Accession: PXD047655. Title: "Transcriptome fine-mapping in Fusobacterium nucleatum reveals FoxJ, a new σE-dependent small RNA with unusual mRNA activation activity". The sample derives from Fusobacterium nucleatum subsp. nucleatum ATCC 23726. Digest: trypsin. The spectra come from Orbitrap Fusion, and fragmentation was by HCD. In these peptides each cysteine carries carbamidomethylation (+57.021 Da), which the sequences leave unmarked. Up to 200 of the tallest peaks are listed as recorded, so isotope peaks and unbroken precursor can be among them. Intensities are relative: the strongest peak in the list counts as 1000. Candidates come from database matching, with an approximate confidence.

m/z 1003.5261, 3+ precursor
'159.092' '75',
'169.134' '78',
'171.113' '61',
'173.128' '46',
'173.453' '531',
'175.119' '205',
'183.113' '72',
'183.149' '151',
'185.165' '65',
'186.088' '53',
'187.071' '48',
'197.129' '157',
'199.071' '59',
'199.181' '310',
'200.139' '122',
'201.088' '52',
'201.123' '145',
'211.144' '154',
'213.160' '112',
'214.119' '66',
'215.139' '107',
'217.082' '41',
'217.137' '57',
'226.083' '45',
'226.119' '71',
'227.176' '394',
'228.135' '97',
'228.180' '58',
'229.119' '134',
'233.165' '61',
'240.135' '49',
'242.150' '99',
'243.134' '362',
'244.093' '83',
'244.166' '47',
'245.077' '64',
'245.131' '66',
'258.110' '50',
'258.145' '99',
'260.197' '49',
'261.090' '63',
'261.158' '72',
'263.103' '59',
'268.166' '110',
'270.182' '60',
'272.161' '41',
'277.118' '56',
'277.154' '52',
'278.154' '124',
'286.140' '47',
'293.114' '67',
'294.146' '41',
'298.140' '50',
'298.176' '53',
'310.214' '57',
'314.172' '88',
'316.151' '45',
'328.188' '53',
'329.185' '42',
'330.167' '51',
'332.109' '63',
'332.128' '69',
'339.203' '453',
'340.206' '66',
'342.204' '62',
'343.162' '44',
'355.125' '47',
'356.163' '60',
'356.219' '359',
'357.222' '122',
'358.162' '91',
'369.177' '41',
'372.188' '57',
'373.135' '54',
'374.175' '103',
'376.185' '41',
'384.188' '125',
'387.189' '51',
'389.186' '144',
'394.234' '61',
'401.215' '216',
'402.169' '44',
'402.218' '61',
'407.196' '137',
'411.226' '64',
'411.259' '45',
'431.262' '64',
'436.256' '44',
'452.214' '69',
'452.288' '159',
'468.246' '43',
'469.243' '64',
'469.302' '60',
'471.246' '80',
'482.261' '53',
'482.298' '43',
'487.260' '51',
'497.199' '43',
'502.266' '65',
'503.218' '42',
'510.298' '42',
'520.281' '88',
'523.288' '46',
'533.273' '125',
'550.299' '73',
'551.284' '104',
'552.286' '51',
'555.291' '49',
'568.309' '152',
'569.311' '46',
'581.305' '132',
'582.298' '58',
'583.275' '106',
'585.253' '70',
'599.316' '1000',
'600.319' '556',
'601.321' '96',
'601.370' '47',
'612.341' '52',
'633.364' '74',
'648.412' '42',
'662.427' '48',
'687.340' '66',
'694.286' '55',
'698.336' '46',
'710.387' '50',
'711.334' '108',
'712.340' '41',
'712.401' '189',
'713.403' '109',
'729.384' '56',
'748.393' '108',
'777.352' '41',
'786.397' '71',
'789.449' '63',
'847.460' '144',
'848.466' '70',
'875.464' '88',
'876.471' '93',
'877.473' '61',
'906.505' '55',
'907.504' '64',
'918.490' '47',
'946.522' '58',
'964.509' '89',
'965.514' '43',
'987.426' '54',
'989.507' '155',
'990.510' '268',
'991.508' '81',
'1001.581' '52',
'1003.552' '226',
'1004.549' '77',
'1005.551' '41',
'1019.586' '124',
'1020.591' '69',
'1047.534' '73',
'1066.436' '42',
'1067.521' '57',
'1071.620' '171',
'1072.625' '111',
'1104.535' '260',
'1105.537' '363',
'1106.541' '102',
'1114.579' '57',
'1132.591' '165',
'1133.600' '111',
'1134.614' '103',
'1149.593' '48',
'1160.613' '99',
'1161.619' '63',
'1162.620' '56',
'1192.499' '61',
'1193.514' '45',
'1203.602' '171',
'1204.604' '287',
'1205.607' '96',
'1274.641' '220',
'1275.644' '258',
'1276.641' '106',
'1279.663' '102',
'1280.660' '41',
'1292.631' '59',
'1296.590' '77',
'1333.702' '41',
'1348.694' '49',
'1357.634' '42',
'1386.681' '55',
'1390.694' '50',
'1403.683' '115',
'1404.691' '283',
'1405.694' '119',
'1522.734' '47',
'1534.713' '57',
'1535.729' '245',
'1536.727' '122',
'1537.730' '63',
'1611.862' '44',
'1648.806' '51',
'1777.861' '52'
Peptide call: LGSNPVPIQIPIGAEDQFEGVVDLIEMK (prob. 0.90)
Mods: none | Monoisotopic mass: 3007.5576 Da | Cleavages seen: 17 of 27 | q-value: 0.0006 | Protein: Elongation factor G (fusA, Q8R602) | Protein positions: 155-182
Explained peaks:
| m/z | ion |
|---|---|
| 278.15 | y2 |
| 407.20 | y3 |
| 520.28 | y4 |
| 633.36 | y5 |
| 748.39 | y6 |
| 847.46 | y7 |
| 946.52 | y8 |
| 1132.59 | y10 |
| 1279.66 | y11 |
| 1522.73 | y13 |
| 171.11 | b2 |
| 258.15 | b3 |
| 372.19 | b4 |
| 469.24 | b5 |
| 568.31 | b6 |
| 906.51 | b9 |
| 1019.59 | b10 |
| 389.19 | y3-H2O |
| 502.27 | y4-H2O |
| 1114.58 | y10-H2O |
| 1390.69 | y12-NH3 |
| 240.14 | b3-H2O |
| 452.21 | b5-NH3 |
| 550.30 | b6-H2O |
| 551.28 | b6-NH3 |
| 1001.58 | b10-H2O |
| 552.29 | b6-NH3 isotope |
| 569.31 | b6 isotope |
| 848.47 | y7 isotope |
| 907.50 | b9 isotope |
| 1020.59 | b10 isotope |
| 1133.60 | y10 isotope |
| 1280.66 | y11 isotope |
Probable second peptide in the scan: ILELMEAVDNYIPTPER, charge 2, m/z 1002.01; its peaks: y1 175.12, b2 227.18, b3 356.22, y3 401.22, b4 469.30, y5 599.32, y6 712.40, b6 729.38, y7 875.46, y8 989.51, y9 1104.54, y10 1203.60, y11 1274.64, y12 1403.68, y13 1534.71